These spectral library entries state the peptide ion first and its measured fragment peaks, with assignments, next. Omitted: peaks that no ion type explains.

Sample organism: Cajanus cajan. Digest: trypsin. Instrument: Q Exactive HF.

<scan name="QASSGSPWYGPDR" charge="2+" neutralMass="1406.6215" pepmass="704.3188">
<peakList>
<p mz="155.081" intensity="21" annotation="internal-GP"/>
<p mz="172.108" intensity="18" annotation="a2"/>
<p mz="175.119" intensity="25" annotation="y1"/>
<p mz="182.093" intensity="20" annotation="b2-18"/>
<p mz="183.077" intensity="11" annotation="b2-17"/>
<p mz="200.103" intensity="14" annotation="b2"/>
<p mz="256.145" intensity="12" annotation="internal-PW-28"/>
<p mz="269.124" intensity="7" annotation="b3-18"/>
<p mz="270.108" intensity="10" annotation="b3-17"/>
<p mz="284.139" intensity="15" annotation="internal-PW"/>
<p mz="287.135" intensity="5" annotation="b3"/>
<p mz="370.171" intensity="5" annotation="y3-17"/>
<p mz="387.199" intensity="9" annotation="y3"/>
<p mz="427.195" intensity="6" annotation="y4-17"/>
<p mz="444.220" intensity="47" annotation="y4"/>
<p mz="445.711" intensity="11" annotation="y7^2+"/>
<p mz="500.211" intensity="6" annotation="b6-18"/>
<p mz="590.257" intensity="5" annotation="y5-17"/>
<p mz="607.283" intensity="38" annotation="y5"/>
<p mz="695.313" intensity="36" annotation="precursor-18^2+"/>
<p mz="793.362" intensity="18" annotation="y6"/>
<p mz="873.391" intensity="4" annotation="y7-17"/>
<p mz="890.416" intensity="100" annotation="y7"/>
<p mz="977.449" intensity="16" annotation="y8"/>
<p mz="1034.469" intensity="31" annotation="y9"/>
<p mz="1121.501" intensity="33" annotation="y10"/>
<p mz="1190.520" intensity="5" annotation="y11-18"/>
<p mz="1208.533" intensity="76" annotation="y11"/>
<p mz="1279.565" intensity="12" annotation="y12"/>
</peakList>
</scan>
Estimated confidence: secure, 99%